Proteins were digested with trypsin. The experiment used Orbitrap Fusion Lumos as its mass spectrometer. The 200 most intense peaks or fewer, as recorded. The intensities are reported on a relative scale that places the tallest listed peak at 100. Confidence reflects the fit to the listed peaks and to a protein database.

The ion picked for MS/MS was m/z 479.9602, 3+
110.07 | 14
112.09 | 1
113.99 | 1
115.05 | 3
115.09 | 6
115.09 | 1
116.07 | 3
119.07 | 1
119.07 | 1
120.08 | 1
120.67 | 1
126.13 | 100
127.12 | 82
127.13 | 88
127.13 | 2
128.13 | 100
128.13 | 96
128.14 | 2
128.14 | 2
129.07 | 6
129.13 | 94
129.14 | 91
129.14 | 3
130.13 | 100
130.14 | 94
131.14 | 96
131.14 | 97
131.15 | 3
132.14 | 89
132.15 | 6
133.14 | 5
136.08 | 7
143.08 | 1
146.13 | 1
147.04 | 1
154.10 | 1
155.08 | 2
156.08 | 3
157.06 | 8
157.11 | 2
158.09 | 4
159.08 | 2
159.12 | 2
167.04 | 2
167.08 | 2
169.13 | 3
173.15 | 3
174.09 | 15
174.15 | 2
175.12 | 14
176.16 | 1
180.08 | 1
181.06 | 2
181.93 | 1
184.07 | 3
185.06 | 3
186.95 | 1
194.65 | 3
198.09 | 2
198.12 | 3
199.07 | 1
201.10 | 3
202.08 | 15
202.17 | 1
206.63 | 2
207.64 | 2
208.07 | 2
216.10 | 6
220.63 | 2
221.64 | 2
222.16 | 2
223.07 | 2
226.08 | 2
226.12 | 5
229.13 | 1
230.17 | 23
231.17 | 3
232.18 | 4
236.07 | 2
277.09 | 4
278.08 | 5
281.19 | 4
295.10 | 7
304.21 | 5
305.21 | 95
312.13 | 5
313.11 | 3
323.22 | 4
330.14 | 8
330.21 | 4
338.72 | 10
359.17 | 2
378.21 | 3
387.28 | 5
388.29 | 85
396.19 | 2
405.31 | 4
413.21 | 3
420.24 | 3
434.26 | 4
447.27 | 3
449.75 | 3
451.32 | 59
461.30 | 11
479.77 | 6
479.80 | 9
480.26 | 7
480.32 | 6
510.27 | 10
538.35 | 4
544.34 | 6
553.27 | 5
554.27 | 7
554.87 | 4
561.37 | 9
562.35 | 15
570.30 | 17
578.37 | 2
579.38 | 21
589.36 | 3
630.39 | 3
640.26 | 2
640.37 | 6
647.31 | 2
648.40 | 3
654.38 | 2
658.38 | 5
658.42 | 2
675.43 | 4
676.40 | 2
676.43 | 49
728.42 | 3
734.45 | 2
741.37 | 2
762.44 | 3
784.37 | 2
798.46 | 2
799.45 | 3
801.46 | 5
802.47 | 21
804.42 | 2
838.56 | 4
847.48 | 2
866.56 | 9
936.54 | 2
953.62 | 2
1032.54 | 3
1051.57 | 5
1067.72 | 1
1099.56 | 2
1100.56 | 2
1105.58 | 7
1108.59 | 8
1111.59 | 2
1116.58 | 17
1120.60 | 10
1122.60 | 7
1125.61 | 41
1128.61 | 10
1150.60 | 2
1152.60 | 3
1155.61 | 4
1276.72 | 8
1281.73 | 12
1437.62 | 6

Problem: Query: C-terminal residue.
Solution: Residue: lysine (K).

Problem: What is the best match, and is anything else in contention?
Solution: NSQK[TMTpro]PQK[TMTpro]
Posterior probability: 98%

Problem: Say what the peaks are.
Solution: 126.13 -> tag reporter; 128.13 -> tag reporter; 130.13 -> tag reporter; 131.14 -> tag reporter; 128.13 -> tag reporter; 131.14 -> tag reporter; 305.21 -> cleaved tag; 129.13 -> tag reporter; 130.14 -> tag reporter; 129.14 -> tag reporter; 132.14 -> tag reporter; 127.13 -> tag reporter; 127.12 -> tag reporter; 451.32 -> y1+; 676.43 -> y3+; 579.38 -> y2+; 174.09 -> a2+; 202.08 -> b2+; 562.35 -> y2-NH3+; 338.72 -> y3++; 561.37 -> y2-H2O+; 330.14 -> b3+; 132.15 -> tag reporter; 312.13 -> b3-H2O+; 133.14 -> tag reporter; 330.21 -> y3-NH3++; 554.87 -> y4++; 131.15 -> tag reporter; 313.11 -> b3-NH3+; 184.07 -> b2-H2O+; 185.06 -> b2-NH3+; 762.44 -> b4+; 648.40 -> internal-SQK[TMTpro]; 630.39 -> internal-SQK[TMTpro]-H2O; 129.14 -> tag reporter; 127.13 -> tag reporter; 128.14 -> tag reporter; 128.14 -> tag reporter; 658.42 -> y3-H2O+; 734.45 -> a4+

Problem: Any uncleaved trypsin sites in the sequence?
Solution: No missed sites.

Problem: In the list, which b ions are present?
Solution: b2, b3 and b4.

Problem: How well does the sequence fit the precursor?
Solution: With a calculated m/z of 479.9605, the error comes to -0.6 ppm.